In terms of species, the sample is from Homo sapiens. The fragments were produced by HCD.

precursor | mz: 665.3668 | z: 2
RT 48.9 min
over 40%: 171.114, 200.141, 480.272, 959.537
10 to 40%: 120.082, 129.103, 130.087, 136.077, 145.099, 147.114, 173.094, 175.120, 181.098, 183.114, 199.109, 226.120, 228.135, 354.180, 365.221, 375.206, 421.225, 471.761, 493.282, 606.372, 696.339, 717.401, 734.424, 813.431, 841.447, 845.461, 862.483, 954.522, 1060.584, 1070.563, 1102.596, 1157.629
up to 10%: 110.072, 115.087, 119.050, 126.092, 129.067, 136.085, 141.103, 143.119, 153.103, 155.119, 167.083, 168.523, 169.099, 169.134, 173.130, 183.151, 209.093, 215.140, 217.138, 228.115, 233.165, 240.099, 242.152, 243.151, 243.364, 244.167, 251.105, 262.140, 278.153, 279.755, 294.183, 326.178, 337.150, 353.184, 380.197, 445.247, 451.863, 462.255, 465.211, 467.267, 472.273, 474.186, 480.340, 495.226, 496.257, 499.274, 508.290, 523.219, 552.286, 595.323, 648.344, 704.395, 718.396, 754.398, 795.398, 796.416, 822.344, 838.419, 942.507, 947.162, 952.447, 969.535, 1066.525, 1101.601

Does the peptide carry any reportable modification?
No reportable modification.

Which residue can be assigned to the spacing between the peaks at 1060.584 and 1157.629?
Observed difference: 97.045. Matching residue: proline (P). Residue mass: 97.053.

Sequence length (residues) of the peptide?
It has 12 residues.

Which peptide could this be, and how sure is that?
TAPTPQQLQAFK 99%

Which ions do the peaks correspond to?
147.114 y1 +K, 294.183 y2 +F, 365.221 y3 +A, 493.282 y4 +Q, 734.424 y6 +QL, 862.483 y7 +Q, 959.537 y8 +P, 480.272 y8^2, 1060.584 y9 +T, 1157.629 y10 +P, 173.094 b2 +TA, 129.103 y1-H2O, 130.087 y1-NH3, 717.401 y6-NH3, 845.461 y7-NH3, 942.507 y8-NH3, 471.761 y8-NH3^2, 353.184 b4-H2O, 145.099 a2, 242.152 a3, 141.103 AP-CO internal, 169.099 AP internal, 171.114 PT-CO internal, 181.098 PT-H2O internal, 199.109 PT internal, 226.120 PQ internal, 354.180 PQQ internal, 467.267 PQQL internal, 595.323 PQQLQ internal, 120.082 immonium F

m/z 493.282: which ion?
The ion at m/z 493.282 is y4, corresponding to the last 4 residues (QAFK), charge 1+.

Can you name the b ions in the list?
b2.

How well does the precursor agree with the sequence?
Calculated m/z: 665.3617; error: +7.7 ppm.